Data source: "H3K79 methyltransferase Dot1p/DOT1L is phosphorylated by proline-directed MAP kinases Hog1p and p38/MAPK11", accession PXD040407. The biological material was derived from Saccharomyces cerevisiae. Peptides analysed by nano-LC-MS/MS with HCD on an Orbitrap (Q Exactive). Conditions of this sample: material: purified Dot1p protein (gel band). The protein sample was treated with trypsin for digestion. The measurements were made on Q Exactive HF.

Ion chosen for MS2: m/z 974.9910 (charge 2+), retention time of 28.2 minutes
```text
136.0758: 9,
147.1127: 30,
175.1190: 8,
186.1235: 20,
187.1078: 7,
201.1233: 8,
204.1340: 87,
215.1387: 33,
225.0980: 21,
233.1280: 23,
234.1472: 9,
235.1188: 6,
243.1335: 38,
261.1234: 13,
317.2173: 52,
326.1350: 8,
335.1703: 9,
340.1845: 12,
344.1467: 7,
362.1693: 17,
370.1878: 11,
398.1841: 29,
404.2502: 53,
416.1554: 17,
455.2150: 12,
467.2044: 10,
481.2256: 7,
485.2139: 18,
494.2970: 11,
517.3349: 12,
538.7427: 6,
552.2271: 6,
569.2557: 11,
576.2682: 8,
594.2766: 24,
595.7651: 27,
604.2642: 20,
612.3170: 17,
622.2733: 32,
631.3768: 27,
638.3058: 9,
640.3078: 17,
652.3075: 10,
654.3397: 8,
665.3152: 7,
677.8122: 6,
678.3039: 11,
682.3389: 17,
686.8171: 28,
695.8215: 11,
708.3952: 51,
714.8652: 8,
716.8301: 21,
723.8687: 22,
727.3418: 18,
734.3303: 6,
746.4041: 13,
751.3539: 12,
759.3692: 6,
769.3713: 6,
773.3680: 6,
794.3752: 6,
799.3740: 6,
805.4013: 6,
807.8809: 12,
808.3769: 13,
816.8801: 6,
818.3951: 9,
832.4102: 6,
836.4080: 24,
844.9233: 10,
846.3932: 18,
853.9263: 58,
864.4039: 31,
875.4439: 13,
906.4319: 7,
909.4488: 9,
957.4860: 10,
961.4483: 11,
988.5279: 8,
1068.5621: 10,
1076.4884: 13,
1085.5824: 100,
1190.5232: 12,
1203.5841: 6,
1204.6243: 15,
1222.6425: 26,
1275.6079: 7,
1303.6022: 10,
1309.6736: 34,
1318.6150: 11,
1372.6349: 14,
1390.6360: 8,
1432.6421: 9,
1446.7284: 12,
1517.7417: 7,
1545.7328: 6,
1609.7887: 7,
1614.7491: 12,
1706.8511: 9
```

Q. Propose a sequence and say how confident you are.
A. IEPYHSHPLEDNLSLGK, probability 0.99

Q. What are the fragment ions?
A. 136.08 immonium Y, 147.11 y1, 186.12 y2-18, 187.11 y2-17, 201.12 internal LS, 204.13 y2, 215.14 a2, 225.10 internal HS, 233.13 internal PY-28, 235.12 internal HP, 243.13 b2, 261.12 internal PY, 317.22 y3, 340.18 b3, 398.18 internal PYH, 404.25 y4, 455.22 internal PLED, 481.23 b8(2+), 485.21 internal PYHS, 517.33 y5, 569.26 internal PLEDN, 612.32 a5, 622.27 internal PYHSH, 631.38 y6, 640.31 b5, 682.34 internal PLEDNL, 714.87 y13-18(2+), 716.83 b12(2+), 723.87 y13(2+), 727.34 b6, 746.40 y7, 773.37 b13(2+), 805.40 y14(2+), 807.88 b14-18(2+), 808.38 b14-17(2+), 816.88 b14(2+), 836.41 a7, 844.92 y15-18(2+), 846.39 b7-18, 853.93 y15(2+), 864.40 b7, 875.44 y8, 909.45 y16-18(2+), 961.45 b8, 988.53 y9, 1068.56 y10-17, 1085.58 y10, 1203.58 b10, 1204.62 y11-18, 1222.64 y11, 1309.67 y12, 1318.62 b11, 1432.64 b12, 1446.73 y13, 1517.74 a13, 1545.73 b13, 1609.79 y14, 1614.75 b14-18, 1706.85 y15